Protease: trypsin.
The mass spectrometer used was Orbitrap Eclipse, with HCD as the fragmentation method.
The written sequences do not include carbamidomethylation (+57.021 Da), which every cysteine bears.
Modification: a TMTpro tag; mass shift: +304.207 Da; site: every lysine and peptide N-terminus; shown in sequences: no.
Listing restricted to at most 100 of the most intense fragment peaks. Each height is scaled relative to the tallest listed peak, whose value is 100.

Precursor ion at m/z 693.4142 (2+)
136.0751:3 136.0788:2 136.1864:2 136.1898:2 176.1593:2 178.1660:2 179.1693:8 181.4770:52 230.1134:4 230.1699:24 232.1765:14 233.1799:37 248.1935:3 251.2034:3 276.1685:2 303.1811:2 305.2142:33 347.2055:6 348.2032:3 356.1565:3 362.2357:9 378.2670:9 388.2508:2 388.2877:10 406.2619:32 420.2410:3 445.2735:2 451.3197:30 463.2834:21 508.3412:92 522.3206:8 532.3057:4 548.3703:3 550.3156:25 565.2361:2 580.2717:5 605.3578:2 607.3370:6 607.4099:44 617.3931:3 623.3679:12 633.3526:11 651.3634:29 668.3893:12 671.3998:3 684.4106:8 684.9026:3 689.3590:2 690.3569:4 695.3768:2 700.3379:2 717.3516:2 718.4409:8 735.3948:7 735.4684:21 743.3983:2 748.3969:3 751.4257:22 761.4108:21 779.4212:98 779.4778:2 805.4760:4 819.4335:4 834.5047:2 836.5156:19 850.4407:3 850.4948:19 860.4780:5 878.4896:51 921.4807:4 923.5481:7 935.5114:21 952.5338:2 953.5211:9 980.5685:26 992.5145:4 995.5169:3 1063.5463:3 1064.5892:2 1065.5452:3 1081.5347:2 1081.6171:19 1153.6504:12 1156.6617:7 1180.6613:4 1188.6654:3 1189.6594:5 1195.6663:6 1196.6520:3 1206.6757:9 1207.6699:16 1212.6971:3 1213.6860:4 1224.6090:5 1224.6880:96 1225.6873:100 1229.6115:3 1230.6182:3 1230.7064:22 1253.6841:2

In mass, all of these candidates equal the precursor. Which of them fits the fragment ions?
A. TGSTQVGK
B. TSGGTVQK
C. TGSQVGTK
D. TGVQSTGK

Candidate A. For the b and y ions, the match counts are 14 for A, 7 for B, 8 for C and 8 for D.

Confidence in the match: near certain
Assigned peaks: 230.11 -> int(TQ) | 305.21 -> tag ion | 378.27 -> a1+ | 406.26 -> b1+ | 445.27 -> b2-H2O+ | 451.32 -> y1+ | 463.28 -> b2+ | 508.34 -> y2+ | 522.32 -> a3+ | 532.31 -> b3-H2O+ | 550.32 -> b3+ | 607.41 -> y3+ | 623.37 -> a4+ | 633.35 -> b4-H2O+ | 651.36 -> b4+ | 684.41 -> parent-H2O++ | 684.90 -> parent-NH3++ | 718.44 -> y4-NH3+ | 735.47 -> y4+ | 751.43 -> a5+ | 761.41 -> b5-H2O+ | 779.42 -> b5+ | 836.52 -> y5+ | 850.49 -> a6+ | 860.48 -> b6-H2O+ | 878.49 -> b6+ | 923.55 -> y6+ | 935.51 -> b7+ | 980.57 -> y7+